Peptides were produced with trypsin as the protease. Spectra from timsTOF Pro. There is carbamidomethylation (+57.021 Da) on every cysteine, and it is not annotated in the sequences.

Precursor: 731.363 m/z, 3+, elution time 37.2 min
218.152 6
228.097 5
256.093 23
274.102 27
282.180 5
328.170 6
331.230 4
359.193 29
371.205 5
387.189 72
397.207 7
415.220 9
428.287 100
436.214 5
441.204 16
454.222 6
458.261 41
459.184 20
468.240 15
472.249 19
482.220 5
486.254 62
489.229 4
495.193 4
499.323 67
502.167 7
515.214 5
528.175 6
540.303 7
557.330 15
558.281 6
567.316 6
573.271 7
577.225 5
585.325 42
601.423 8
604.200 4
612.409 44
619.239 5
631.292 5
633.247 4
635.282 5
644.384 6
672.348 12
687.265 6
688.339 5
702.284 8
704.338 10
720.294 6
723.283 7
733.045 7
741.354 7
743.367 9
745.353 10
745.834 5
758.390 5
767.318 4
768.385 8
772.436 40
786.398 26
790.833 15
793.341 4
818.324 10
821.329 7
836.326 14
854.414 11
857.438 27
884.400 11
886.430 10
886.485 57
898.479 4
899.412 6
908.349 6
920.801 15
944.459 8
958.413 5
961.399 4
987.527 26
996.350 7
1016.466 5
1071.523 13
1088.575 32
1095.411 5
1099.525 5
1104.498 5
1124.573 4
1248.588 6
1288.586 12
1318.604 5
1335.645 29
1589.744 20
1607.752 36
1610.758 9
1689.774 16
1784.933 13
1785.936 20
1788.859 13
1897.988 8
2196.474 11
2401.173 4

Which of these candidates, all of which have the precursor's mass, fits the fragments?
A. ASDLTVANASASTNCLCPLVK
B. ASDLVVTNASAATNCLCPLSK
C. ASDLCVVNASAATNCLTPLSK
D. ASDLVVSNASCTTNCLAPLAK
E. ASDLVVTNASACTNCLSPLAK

D, ASDLVVSNASCTTNCLAPLAK. Per candidate, the matched b and y ions number 2 for A, 5 for B, 3 for C, 21 for D and 8 for E.

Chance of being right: 0.99
Peak labels: 218.152: y(2); 331.230: y(3); 428.287: y(4); 499.323: y(5); 612.409: y(6); 772.436: y(7); 886.485: y(8); 987.527: y(9); 1088.575: y(10); 1248.588: y(11); 1335.645: y(12); 1607.752: y(15); 274.102: b(3); 387.189: b(4); 486.254: b(5); 585.325: b(6); 672.348: b(7); 786.398: b(8); 857.438: b(9); 944.459: b(10); 1104.498: b(11); 1318.604: y(12)-NH3; 1589.744: y(15)-H2O; 1689.774: y(16)-NH3; 1788.859: y(17)-NH3; 256.093: b(3)-H2O; 468.240: b(5)-H2O; 567.316: b(6)-H2O; 768.385: b(8)-H2O; 1288.586: b(13)-H2O; 359.193: a(4); 458.261: a(5); 557.330: a(6); 282.180: int. LAP; 415.220: int. SDLV